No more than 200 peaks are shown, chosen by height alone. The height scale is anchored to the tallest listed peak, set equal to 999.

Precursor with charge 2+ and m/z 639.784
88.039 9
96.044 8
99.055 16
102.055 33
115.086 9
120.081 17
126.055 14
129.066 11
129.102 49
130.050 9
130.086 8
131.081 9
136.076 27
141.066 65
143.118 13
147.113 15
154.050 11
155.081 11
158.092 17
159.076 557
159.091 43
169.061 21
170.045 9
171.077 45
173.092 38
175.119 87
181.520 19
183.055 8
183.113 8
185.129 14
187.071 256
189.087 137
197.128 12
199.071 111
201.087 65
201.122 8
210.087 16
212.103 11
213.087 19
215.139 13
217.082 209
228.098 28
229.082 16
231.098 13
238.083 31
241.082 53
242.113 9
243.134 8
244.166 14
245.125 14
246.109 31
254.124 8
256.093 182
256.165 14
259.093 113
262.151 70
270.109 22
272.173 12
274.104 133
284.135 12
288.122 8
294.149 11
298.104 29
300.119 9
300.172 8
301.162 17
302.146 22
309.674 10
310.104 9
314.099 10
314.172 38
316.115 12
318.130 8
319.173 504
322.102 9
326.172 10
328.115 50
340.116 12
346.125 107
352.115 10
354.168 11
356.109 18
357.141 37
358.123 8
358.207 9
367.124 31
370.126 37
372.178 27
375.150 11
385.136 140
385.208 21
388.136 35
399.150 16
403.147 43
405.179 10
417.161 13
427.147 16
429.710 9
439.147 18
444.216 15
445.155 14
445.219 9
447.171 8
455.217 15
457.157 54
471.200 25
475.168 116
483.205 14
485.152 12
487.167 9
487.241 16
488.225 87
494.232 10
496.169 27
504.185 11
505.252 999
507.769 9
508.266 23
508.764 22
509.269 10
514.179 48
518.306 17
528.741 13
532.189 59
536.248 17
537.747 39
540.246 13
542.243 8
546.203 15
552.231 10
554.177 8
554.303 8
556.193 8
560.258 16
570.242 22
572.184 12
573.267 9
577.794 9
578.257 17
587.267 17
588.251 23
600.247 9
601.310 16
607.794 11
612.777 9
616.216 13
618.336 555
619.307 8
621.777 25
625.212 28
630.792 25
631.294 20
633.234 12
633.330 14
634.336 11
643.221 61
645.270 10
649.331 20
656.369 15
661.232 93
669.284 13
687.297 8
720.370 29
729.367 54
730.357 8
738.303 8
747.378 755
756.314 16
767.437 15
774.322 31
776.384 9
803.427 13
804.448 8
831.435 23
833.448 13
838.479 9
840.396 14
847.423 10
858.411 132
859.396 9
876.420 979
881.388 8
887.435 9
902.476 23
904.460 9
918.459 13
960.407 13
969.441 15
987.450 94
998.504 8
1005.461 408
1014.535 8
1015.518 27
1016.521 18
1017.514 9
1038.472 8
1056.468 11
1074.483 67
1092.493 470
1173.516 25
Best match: DASEEEIWGSR, 0.99
Elemental formula: C53H79N15O22; Matched intensity: 79%; Bond coverage: 9 of 10; Protein match: Tyrosine/serine/threonine protein phosphatase (KIW84_041507, A0A9D4XCS0); Position in protein: 71-81; Precursor neutral mass: 1277.553 Da
Fragment ions:
| m/z | ion |
|---|---|
| 88.04 | a1 |
| 102.06 | Imm-E |
| 158.09 | y1-17 |
| 159.08 | a2 |
| 159.09 | Imm-W |
| 169.06 | b2-18 |
| 175.12 | y1 |
| 187.07 | b2 |
| 189.09 | SE-28 internal |
| 199.07 | SE-18 internal |
| 215.14 | EI-28 internal |
| 217.08 | SE internal |
| 231.10 | EE-28 internal |
| 241.08 | EE-18 internal |
| 243.13 | EI internal |
| 245.13 | y2-17 |
| 246.11 | a3 |
| 256.09 | b3-18 |
| 259.09 | EE internal |
| 262.15 | y2 |
| 274.10 | b3 |
| 300.17 | IW internal |
| 301.16 | y3-18 |
| 302.15 | y3-17 |
| 309.67 | y5(2+) |
| 319.17 | y3 |
| 328.12 | SEE-18 internal |
| 346.13 | SEE internal |
| 354.17 | EEI-18 internal |
| 370.13 | EEE-18 internal |
| 372.18 | EEI internal |
| 375.15 | a4 |
| 385.14 | b4-18 |
| 388.14 | EEE internal |
| 403.15 | b4 |
| 417.16 | ASEE internal |
| 429.71 | y7-18(2+) |
| 475.17 | SEEE internal |
| 487.24 | y4-18 |
| 488.23 | y4-17 |
| 494.23 | y8-18(2+) |
| 505.25 | y4 |
| 514.18 | b5-18 |
| 532.19 | b5 |
| 537.75 | y9-18(2+) |
| 573.27 | y10-18(2+) |
| 601.31 | y5-17 |
| 618.34 | y5 |
| 633.23 | a6 |
| 643.22 | b6-18 |
| 661.23 | b6 |
| 729.37 | y6-18 |
| 730.36 | y6-17 |
| 747.38 | y6 |
| 774.32 | b7 |
| 858.41 | y7-18 |
| 859.40 | y7-17 |
| 876.42 | y7 |
| 987.45 | y8-18 |
| 1005.46 | y8 |
| 1074.48 | y9-18 |
| 1092.49 | y9 |

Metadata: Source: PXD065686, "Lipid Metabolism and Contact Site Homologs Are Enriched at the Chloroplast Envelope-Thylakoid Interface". The biological source of the sample is Lathyrus oleraceus. Conditions of this sample: material: chloroplast membrane fraction; extract: sucrose gradient membrane fraction, in-gel tryptic digest. Enzyme used for proteolysis: trypsin. For these measurements the instrument was Orbitrap Eclipse.